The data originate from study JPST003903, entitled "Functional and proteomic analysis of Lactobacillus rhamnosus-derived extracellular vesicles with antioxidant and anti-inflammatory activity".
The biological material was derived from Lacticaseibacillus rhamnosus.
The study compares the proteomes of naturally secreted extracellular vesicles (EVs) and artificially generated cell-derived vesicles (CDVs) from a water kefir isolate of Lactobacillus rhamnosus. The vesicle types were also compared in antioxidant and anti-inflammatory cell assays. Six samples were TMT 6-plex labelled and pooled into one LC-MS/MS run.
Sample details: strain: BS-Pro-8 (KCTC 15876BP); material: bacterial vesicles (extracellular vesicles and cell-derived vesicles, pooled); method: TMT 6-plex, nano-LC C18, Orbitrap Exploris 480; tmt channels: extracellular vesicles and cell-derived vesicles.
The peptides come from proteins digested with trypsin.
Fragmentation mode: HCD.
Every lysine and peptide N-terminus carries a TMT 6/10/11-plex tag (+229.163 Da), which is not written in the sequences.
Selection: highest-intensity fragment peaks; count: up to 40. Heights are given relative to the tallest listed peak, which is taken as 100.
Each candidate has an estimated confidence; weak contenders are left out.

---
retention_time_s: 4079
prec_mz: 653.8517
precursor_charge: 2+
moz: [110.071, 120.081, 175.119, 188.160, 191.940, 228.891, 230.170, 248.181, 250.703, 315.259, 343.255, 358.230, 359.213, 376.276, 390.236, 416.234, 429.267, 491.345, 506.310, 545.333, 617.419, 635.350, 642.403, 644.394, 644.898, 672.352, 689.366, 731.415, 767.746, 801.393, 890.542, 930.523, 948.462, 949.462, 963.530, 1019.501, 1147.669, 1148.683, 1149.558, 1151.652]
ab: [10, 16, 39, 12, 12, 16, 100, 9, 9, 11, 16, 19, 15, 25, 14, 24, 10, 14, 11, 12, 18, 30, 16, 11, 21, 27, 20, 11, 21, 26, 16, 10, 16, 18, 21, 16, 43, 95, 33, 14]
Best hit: QAQDEFALR (0.99)
Mods: only the fixed ones
Chemical formula: C54[13C]4H92N15[15N]O18
Precursor mass error: +0.6 ppm
Bond coverage: 7 of 8
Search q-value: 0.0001
Order not shown by the fragments: Q3-D4
Peaks accounted for: 230.170 is tag ion | 175.119 is y1 | 635.350 is y5 | 672.352 is b4 | 801.393 is b5 | 358.230 is b1 | 949.462 is b6 M+1 | 948.462 is b6 | 1019.501 is b7 | 120.081 is Imm-F | 506.310 is y4 | 429.267 is b2